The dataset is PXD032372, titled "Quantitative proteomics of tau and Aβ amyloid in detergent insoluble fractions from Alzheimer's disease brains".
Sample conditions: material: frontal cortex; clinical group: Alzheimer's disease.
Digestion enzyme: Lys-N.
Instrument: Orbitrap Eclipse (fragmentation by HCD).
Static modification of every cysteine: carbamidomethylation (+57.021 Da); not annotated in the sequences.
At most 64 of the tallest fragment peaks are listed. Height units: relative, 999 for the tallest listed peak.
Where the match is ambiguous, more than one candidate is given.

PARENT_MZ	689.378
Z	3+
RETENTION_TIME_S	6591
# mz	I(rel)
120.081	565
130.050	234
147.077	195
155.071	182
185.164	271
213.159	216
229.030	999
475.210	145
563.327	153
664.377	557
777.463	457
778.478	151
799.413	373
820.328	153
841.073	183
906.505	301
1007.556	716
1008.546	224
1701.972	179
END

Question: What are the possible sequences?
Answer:
1) VLLESEQFLTELTRLFQ: very high

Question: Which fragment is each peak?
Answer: 120.08: Imm-F; 130.05: y1-NH3; 147.08: y1; 185.16: a2; 213.16: b2; 563.33: y4; 664.38: y5; 777.46: y6; 799.41: b7; 906.51: y7; 1007.56: y8